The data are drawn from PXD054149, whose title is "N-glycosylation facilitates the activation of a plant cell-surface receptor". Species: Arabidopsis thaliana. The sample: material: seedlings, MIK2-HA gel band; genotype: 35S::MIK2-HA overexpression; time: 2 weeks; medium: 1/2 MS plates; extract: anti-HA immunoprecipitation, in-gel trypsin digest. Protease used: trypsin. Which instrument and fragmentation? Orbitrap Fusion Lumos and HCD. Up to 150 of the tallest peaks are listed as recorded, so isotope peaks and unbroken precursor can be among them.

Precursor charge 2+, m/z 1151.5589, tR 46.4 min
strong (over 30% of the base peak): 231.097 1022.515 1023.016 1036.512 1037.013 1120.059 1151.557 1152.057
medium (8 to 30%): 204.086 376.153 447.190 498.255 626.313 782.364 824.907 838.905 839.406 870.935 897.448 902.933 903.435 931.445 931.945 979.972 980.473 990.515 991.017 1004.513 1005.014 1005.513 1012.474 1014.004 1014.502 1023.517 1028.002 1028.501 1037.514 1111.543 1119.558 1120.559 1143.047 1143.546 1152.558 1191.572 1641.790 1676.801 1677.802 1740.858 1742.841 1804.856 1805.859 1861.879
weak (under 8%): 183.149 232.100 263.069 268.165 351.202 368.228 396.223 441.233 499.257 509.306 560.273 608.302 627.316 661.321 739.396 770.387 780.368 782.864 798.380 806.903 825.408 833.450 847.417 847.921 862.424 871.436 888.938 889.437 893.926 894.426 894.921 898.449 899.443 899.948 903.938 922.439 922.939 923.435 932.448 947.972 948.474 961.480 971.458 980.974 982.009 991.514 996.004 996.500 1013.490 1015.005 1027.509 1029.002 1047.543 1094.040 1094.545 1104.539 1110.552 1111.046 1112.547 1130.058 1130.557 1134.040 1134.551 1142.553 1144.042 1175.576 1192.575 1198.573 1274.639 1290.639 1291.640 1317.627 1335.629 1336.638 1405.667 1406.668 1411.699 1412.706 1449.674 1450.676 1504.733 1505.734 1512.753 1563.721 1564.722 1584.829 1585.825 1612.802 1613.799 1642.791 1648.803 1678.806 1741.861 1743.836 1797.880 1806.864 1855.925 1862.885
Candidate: DM[Oxidation]LALTHVDVSHNNLQGPIPD, probability 99%
Molecular formula: C98H156N28O34S; Cleavages seen: 19 of 20; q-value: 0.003; Cleavage: one end was not made by the enzyme; Stretches of unproven order: P20-D21
Identified fragments: 231.10 = y2, 232.10 = y2+i, 263.07 = b2, 268.17 = int(GPI), 376.15 = b3, 396.22 = int(LQGP), 441.23 = y4, 447.19 = b4, 498.26 = y5, 499.26 = y5+i, 560.27 = b5, 608.30 = y6-H2O, 626.31 = y6, 627.32 = y6+i, 661.32 = b6, 739.40 = y7, 770.39 = a7, 780.37 = b7-H2O, 782.36 = b14²⁺, 782.86 = b14²⁺+i, 798.38 = b7, 833.45 = b8-CH4SO, 838.91 = b15²⁺, 839.41 = b15²⁺+i, 893.93 = b16-H2O²⁺, 894.43 = b16-NH3²⁺, 894.92 = b16-NH3²⁺+i, 897.45 = b8, 898.45 = b8+i, 902.93 = b16²⁺, 903.44 = b16²⁺+i, 903.94 = b16²⁺+2i, 922.44 = b17-H2O²⁺, 922.94 = b17-NH3²⁺, 923.44 = b17-NH3²⁺+i, 931.45 = b17²⁺, 931.95 = b17²⁺+i, 932.45 = b17²⁺+2i, 948.47 = b9-CH4SO, 971.46 = b18-NH3²⁺, 979.97 = b18²⁺, 980.47 = b18²⁺+i, 980.97 = b18²⁺+2i, 1012.47 = b9, 1027.51 = b19-H2O²⁺, 1028.00 = b19-NH3²⁺, 1028.50 = b19-NH3²⁺+i, 1029.00 = b19-NH3²⁺+2i, 1036.51 = b19²⁺, 1037.01 = b19²⁺+i, 1037.51 = b19²⁺+2i, 1047.54 = b10-CH4SO, 1094.04 = y20²⁺, 1094.55 = y20²⁺+i, 1104.54 = y10, 1111.54 = b10, 1112.55 = b10+i, 1119.56 = p-CH4SO²⁺, 1120.06 = p-CH4SO²⁺+i, 1120.56 = p-CH4SO²⁺+2i, 1142.55 = p-H2O²⁺, 1143.05 = p-NH3²⁺, 1143.55 = p-NH3²⁺+i, 1144.04 = p-NH3²⁺+2i, 1151.56 = p²⁺, 1152.06 = p²⁺+i, 1152.56 = p²⁺+2i, 1191.57 = y11, 1192.58 = y11+i, 1198.57 = b11, 1290.64 = y12, 1291.64 = y12+i, 1317.63 = b12-H2O, 1335.63 = b12, 1336.64 = b12+i, 1405.67 = y13, 1406.67 = y13+i, 1449.67 = b13, 1450.68 = b13+i, 1504.73 = y14, 1505.73 = y14+i, 1563.72 = b14, 1564.72 = b14+i, 1612.80 = b15-CH4SO, 1613.80 = b15-CH4SO+i, 1641.79 = y15, 1642.79 = y15+i, 1648.80 = a15, 1676.80 = b15, 1677.80 = b15+i, 1678.81 = b15+2i, 1740.86 = b16-CH4SO, 1741.86 = b16-CH4SO+i, 1742.84 = y16, 1743.84 = y16+i, 1797.88 = b17-CH4SO, 1804.86 = b16, 1805.86 = b16+i, 1806.86 = b16+2i, 1855.93 = y17, 1861.88 = b17, 1862.89 = b17+i